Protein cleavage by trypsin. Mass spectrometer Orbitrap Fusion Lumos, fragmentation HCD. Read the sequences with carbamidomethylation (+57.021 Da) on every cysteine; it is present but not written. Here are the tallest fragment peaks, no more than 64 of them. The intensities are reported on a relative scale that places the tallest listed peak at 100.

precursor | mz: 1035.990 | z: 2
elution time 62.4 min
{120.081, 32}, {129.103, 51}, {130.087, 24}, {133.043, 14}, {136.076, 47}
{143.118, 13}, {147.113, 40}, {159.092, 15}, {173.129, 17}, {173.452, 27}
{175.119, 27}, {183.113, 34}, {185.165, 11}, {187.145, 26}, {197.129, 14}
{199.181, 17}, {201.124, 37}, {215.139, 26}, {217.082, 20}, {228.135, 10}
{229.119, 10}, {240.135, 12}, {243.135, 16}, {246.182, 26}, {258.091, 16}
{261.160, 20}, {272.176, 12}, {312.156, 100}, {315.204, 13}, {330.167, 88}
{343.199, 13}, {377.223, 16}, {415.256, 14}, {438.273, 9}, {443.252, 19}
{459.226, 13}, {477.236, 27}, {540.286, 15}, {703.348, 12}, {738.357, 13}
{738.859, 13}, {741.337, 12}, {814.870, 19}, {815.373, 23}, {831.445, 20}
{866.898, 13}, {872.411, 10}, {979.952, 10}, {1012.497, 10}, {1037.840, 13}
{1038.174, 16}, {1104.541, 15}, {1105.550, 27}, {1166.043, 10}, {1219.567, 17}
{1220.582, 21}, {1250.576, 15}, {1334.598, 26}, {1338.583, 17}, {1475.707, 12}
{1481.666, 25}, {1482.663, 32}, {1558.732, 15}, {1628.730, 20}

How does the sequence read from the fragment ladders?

The 2+ precursor ion, m/z 1035.990, has neutral mass 2069.965 Da.

y fragments, read from the C-terminus, starting with one water and one proton (19.018):
y1 147.113: +128.095 = K
y2 246.182: +99.069 = V
y3 377.223: +131.041 = M
y4 540.286: +163.063 = Y
y5 703.348: +163.062 = Y
y6 831.445: +128.097 = K
y ion 1104.541: +273.096 = possibly C(+57.02) + L/I, or S + W
y ion 1219.567: +115.026 = D
y ion 1334.598: +115.031 = D
y ion 1481.666: +147.068 = F
y ion 1628.730: +147.064 = F
Gap between the last y ion and the whole peptide (MH+): 442.24 = a gap that this step does not resolve

Take a proton (1.007) as the start and read the b series from the N-terminus:
b2 201.124: +200.117 = possibly L/I + S, or T + V
b3 330.167: +129.043 = E
b4 443.252: +113.085 = L/I

The steps fix <200.117>ELFFDD<273.096>KYYMVK, where a mass stands for residues that they leave open. L stands for leucine or isoleucine, which have the same mass.

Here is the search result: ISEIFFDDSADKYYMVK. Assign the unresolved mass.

Gap 200.117 -> IS (200.116)
Gap 273.096 -> SAD (273.096)
The whole peptide comes to 2069.966 Da, against 2069.965 measured.

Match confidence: near certain
Peaks accounted for: 120.081 = imm(F); 129.103 = y1-H2O; 130.087 = y1-NH3; 136.076 = imm(Y); 147.113 = y1; 173.129 = a2; 183.113 = b2-H2O; 201.124 = b2; 215.139 = internal EI-CO; 217.082 = internal SE; 243.135 = internal EI; 246.182 = y2; 261.160 = internal IF; 312.156 = b3-H2O; 330.167 = b3; 377.223 = y3; 415.256 = a4; 443.252 = b4; 477.236 = internal SEIF; 540.286 = y4; 703.348 = y5; 741.337 = y12^2+; 814.870 = y13^2+; 815.373 = y13^2+ M+1; 831.445 = y6; 1104.541 = y9; 1219.567 = y10; 1334.598 = y11; 1481.666 = y12; 1482.663 = y12 M+1; 1628.730 = y13